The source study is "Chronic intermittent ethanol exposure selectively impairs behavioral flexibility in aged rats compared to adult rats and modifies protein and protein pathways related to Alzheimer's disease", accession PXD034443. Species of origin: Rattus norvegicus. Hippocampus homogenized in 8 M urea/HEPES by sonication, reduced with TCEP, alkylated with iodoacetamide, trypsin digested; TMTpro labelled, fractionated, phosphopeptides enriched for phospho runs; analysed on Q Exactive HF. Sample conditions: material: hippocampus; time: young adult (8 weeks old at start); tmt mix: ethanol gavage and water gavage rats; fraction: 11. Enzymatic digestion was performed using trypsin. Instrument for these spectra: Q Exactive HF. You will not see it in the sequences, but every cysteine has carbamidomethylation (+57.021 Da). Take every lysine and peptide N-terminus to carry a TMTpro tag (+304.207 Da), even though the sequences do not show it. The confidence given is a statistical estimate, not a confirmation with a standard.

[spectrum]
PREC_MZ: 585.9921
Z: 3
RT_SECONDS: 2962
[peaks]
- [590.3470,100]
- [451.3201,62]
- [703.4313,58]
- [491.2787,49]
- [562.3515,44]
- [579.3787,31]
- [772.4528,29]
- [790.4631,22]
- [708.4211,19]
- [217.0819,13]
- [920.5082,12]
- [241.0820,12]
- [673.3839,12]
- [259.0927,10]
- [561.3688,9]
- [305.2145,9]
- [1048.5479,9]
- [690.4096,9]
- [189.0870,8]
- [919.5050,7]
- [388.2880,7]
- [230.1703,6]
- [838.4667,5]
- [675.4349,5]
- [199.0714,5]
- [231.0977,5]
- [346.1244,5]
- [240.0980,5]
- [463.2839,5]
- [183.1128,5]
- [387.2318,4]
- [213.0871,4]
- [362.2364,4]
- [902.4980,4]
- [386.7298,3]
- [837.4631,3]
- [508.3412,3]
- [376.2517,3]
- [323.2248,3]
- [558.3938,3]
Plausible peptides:
1) GEVLSEEEQK | 99%
Modifications: only the fixed ones | Monoisotopic mass: 1754.9547 Da | Precursor error: -0.2 ppm | Matched intensity: 87% | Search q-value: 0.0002 | Protein match: Choline/ethanolamine kinase (Chkb, O54783) | Location: 323-332 | Organism: Rattus norvegicus | Measured neutral mass: 1754.954 Da
Matched peaks: 189.0870 int. SE-CO; 199.0714 int. SE-H2O; 217.0819 int. SE; 231.0977 int. EE-CO; 241.0820 int. EE-H2O; 259.0927 int. EE; 305.2145 tag ion; 346.1244 int. SEE; 362.2364 b1; 451.3201 y1; 463.2839 a2; 491.2787 b2; 561.3688 y2-H2O; 562.3515 a3; 579.3787 y2; 590.3470 b3; 675.4349 a4; 690.4096 y3-H2O; 703.4313 b4; 708.4211 y3; 772.4528 b5-H2O; 790.4631 b5; 837.4631 y4; 919.5050 b6; 1048.5479 b7